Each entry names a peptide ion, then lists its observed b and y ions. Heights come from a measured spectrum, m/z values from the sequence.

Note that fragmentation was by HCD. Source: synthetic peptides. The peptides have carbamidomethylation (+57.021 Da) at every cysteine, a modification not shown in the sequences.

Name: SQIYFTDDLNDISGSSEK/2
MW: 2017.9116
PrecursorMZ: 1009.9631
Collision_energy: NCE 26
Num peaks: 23
216.098 100 b2
276.155 3 y2
329.182 56 b3
363.187 4 y3
492.245 14 b4
507.241 9 y5
594.273 30 y6
639.314 7 b5
707.357 11 y7
740.361 4 b6
764.344 2 y14^2+
822.384 8 y8
845.876 3 y15^2+
902.418 4 y16^2+
936.427 17 y9
1049.511 12 y10
1083.499 3 b9
1164.538 13 y11
1279.565 25 y12
1380.613 52 y13
1527.681 47 y14
1690.744 33 y15
1803.828 7 y16

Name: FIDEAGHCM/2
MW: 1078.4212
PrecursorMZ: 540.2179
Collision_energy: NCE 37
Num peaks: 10
150.058 46 y1
261.160 25 b2
310.089 52 y2
376.187 19 b3
447.148 82 y3
504.169 48 y4
575.206 50 y5
704.249 21 y6
819.276 100 y7
932.360 13 y8

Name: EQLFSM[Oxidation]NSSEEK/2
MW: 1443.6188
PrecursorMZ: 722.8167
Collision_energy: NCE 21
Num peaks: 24
147.113 7 y1
258.108 31 b2
276.155 11 y2
371.193 20 b3
405.198 6 y3
464.190 2 y8^2+
492.230 10 y4
518.261 8 b4
537.724 17 y9^2+
579.262 8 y5
594.266 35 y10^2+
605.293 2 b5
658.295 3 y11^2+
693.305 17 y6
752.328 2 b6
840.340 18 y7
866.371 1 b7
927.372 100 y8
953.403 1 b8
1040.435 1 b9
1074.441 61 y9
1169.478 2 b10
1187.525 35 y10
1298.521 2 b11

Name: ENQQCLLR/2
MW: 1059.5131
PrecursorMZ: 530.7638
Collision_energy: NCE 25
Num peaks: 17
175.119 58 y1
244.093 12 b2
281.163 1 y4^2+
288.203 65 y2
345.192 3 y5^2+
372.151 8 b3
401.287 42 y3
409.221 23 y6^2+
466.243 11 y7^2+
500.210 3 b4
561.318 100 y4
660.241 1 b5
689.376 75 y5
773.325 1 b6
817.435 37 y6
886.409 1 b7
931.478 1 y7

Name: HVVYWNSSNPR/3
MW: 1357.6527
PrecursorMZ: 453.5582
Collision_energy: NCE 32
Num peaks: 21
136.589 2 y2^2+
175.119 19 y1
193.611 1 y3^2+
237.135 71 b2
272.172 54 y2
280.643 2 y5^2+
336.203 82 b3
343.176 8 b5^2+
386.215 41 y3
400.198 8 b6^2+
430.704 1 y7^2+
443.714 2 b7^2+
473.247 68 y4
499.266 89 b4
544.251 1 b9^2+
560.279 100 y5
674.322 47 y6
685.346 13 b5
799.389 6 b6
860.401 1 y7
886.421 1 b7

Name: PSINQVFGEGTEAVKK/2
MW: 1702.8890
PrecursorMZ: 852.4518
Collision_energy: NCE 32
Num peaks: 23
147.113 14 y1
185.092 44 b2
275.208 38 y2
298.176 13 b3
374.276 11 y3
412.219 35 b4
445.313 18 y4
533.282 2 y10^2+
540.278 41 b5
639.346 29 b6
732.425 29 y7
760.409 5 y14^2+
786.414 11 b7
803.925 4 y15^2+
843.436 13 b8
861.468 8 y8
918.489 50 y9
972.479 4 b9
1065.557 100 y10
1164.626 35 y11
1292.684 8 y12
1406.727 20 y13
1519.812 3 y14

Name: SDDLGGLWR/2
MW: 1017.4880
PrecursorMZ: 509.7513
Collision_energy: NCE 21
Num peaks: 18
175.119 5 y1
203.066 23 b2
318.093 57 b3
351.208 1 y6^2+
361.198 9 y2
408.722 2 y7^2+
431.177 16 b4
466.235 1 y8^2+
474.282 4 y3
488.199 6 b5
531.304 20 y4
545.220 2 b6
588.325 100 y5
658.304 3 b7
701.409 18 y6
816.436 34 y7
844.384 1 b8
931.463 2 y8

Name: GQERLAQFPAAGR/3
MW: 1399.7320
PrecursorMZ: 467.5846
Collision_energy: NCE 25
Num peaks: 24
175.119 1 y1
186.087 4 b2
232.140 1 y2
236.137 48 y5^2+
303.178 6 y3
309.672 6 y6^2+
315.130 1 b3
328.180 4 b6^2+
373.701 1 y7^2+
374.215 14 y4
392.209 10 b7^2+
465.743 8 b8^2+
471.267 100 y5
514.270 1 b9^2+
543.812 2 y10^2+
549.788 1 b10^2+
584.315 2 b5
585.307 1 b11^2+
608.333 12 y11^2+
618.336 13 y6
655.352 7 b6
746.394 2 y7
783.411 29 b7
930.479 14 b8

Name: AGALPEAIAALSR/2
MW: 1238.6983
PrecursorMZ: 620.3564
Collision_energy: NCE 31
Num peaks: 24
129.066 3 b2
175.119 1 y1
200.103 47 b3
262.151 2 y2
313.187 7 b4
375.235 2 y3
410.240 1 b5
415.740 1 y8^2+
446.272 5 y4
464.267 44 y9^2+
517.309 12 y5
520.809 4 y10^2+
539.282 1 b6
610.320 1 b7
630.393 8 y6
701.430 16 y7
723.404 1 b8
794.441 1 b9
830.473 8 y8
865.478 1 b10
927.526 100 y9
1040.610 1 y10
1111.647 1 y11
1168.668 1 y12

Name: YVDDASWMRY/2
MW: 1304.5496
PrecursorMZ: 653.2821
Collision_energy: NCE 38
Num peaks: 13
182.081 3 y1
263.139 17 b2
338.182 12 y2
378.166 4 b3
469.223 14 y3
493.193 2 b4
655.302 17 y4
742.334 35 y5
813.371 71 y6
928.398 40 y7
1043.425 100 y8
1124.483 2 b9
1142.494 17 y9